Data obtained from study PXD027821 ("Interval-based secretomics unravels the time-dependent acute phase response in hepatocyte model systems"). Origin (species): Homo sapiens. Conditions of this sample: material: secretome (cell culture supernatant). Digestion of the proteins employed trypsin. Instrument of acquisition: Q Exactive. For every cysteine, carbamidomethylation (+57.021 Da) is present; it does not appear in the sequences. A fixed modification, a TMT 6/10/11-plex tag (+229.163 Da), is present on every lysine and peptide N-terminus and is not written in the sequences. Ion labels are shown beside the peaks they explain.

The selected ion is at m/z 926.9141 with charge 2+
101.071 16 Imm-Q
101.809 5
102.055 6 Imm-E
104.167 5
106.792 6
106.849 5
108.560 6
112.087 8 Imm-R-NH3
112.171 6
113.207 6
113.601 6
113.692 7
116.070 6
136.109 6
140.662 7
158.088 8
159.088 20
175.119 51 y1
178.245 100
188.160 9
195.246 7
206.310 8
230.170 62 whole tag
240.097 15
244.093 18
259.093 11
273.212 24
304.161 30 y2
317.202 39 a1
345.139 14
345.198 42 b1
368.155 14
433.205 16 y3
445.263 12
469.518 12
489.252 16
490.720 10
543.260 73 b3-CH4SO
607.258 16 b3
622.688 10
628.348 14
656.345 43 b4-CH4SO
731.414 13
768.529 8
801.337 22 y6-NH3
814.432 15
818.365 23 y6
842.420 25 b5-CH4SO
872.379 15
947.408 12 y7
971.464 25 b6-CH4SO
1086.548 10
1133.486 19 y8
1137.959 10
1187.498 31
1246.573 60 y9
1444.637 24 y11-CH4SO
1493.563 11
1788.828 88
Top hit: DM[+15.9949]DLWEQQEEER (confident)
Mods: oxidation on M2
Matched intensity: 51%
Backbone bonds with an ion: 8 of 11
Source protein: Eukaryotic translation initiation factor 3 subunit A (EIF3A, Q14152)
Species: Homo sapiens
Residues the ladder does not order: M2-D3, Q7-E9